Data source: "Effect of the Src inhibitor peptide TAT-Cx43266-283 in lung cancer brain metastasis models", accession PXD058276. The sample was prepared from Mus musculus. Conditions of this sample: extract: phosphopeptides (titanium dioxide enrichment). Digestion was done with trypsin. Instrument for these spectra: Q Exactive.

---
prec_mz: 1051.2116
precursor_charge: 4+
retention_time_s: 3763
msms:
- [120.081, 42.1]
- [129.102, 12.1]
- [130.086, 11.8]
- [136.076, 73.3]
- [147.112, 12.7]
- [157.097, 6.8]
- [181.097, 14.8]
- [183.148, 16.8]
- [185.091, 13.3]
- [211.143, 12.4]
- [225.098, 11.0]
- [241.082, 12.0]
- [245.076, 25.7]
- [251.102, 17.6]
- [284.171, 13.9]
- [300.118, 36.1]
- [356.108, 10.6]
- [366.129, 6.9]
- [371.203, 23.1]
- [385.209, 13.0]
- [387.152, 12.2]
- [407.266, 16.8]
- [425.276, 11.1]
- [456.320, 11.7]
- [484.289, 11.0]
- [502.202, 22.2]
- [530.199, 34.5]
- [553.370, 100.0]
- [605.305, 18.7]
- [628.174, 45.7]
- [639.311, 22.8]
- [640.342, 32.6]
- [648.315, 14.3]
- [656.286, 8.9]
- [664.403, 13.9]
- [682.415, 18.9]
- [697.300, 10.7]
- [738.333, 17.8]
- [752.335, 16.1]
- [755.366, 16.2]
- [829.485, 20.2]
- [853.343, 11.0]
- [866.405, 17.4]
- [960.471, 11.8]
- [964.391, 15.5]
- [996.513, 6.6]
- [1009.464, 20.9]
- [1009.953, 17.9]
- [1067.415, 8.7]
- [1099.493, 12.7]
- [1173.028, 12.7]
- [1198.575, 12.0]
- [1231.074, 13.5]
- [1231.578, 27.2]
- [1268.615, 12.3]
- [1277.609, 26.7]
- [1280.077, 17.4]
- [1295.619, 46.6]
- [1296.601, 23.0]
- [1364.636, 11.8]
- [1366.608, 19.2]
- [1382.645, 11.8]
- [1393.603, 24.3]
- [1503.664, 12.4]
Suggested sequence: (pyro)-QS(ph)PDHPTLGASVLHITENGPTEVDYSPSDIQDSS(ph)LSHK
Confidence: toss-up, 50%
Also possible: (pyro)-QS(ph)PDHPTLGASVLHITENGPTEVDYSPSDIQDS(ph)SLSHK (toss-up, 40%)
Protein match: Microtubule-associated protein 1B (Map1b, P14873)
Protein positions: 1661-1698
Precursor neutral mass: 4200.817 Da
Explained peaks under the best match:
| m/z | ion |
|---|---|
| 136.076 | imm(Y) |
| 1295.619 | y12-H3PO4 |
| 628.174 | b5 |
| 300.118 | int. PSD |
| 530.199 | b5-H3PO4 |
| 640.342 | y6-H3PO4 |
| 1231.578 | b24-H3PO4++ isotope |
| 1393.603 | y12 |
| 371.203 | y3 |
| 1009.464 | b19++ |
| 1366.608 | b13 |
| 251.102 | int. YS |
| 1280.077 | b24++ |
| 755.366 | y7-H3PO4 |
| 752.335 | b14++ |
| 964.391 | y8-NH3 |
| 648.315 | y12-H3PO4++ |
| 284.171 | y2 |
| 1231.074 | b24-H3PO4++ |
| 185.091 | int. SP |
| 1173.028 | b22++ |
| 147.112 | y1 |
| 1099.493 | b21-H2O++ |
| 1503.664 | b14 |
| 1268.615 | b13-H3PO4 |
| 387.152 | int. SPSD |
| 129.102 | y1-H2O |
| 1198.575 | y11-H3PO4 |
| 960.471 | b19-H3PO4++ |
| 1382.645 | y13-H3PO4 |
| 130.086 | y1-NH3 |
| 484.289 | y4 |
| 853.343 | y7 |
| 225.098 | int. SH |
| 697.300 | y12++ |
| 656.286 | int. PSDIQD |
| 1067.415 | b10 |
| 366.129 | int. DYS |
| 157.097 | int. SP-CO |
| 996.513 | y9-H3PO4 |